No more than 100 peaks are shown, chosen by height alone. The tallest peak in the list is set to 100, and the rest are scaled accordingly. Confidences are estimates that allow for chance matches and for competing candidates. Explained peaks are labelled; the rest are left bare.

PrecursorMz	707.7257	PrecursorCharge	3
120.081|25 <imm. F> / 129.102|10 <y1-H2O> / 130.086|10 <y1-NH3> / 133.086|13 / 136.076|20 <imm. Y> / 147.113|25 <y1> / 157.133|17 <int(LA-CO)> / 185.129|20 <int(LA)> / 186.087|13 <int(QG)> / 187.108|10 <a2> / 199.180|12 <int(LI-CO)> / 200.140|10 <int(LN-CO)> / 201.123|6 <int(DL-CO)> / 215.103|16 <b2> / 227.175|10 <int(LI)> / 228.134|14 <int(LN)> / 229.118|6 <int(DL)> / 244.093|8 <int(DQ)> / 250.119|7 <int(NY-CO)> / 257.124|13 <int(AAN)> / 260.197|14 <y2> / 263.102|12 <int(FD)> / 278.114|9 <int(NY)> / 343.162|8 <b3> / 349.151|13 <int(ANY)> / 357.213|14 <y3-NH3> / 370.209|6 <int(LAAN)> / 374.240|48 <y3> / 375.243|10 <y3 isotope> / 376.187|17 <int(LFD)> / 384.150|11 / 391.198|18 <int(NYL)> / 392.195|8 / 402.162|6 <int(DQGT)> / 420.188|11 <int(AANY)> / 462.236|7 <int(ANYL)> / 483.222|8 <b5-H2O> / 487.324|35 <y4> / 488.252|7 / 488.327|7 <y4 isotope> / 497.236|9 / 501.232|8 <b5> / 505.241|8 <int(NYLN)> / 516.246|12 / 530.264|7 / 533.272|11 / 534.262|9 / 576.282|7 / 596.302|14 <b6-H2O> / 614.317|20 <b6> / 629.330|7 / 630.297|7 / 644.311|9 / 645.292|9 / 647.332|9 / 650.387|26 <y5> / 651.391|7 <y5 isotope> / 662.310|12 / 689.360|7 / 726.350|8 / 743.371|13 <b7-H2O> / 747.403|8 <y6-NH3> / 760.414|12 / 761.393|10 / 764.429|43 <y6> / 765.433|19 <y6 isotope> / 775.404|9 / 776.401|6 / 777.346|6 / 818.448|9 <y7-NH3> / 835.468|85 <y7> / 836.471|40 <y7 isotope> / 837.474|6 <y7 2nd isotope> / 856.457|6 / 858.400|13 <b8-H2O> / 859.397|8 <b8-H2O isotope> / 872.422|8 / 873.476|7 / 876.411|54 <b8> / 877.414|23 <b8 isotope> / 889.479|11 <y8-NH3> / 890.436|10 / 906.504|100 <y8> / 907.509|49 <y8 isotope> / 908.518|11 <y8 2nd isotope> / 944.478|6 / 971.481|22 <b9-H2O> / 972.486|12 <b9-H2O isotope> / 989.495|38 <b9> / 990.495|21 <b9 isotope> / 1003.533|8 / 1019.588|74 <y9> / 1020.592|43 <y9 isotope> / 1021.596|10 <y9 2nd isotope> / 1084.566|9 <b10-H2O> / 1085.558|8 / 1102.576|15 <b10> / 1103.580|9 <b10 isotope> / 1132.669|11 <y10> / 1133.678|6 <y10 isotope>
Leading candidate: VDQGTLFDLILAANYLNIK
Confidence in the match: very high
Other contenders: -
Molecular formula: C98H157N23O29
Intensity explained: 84%
Bond coverage: 15 of 18
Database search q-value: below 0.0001
Observed mass: 2120.155 Da
Order not fixed by the main ion series: V1-D2, G4-T5, F7-D8

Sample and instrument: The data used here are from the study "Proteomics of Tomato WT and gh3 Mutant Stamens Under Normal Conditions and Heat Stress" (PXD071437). The sample derives from Solanum lycopersicum. The protease used was trypsin. Acquisition instrument: Q Exactive.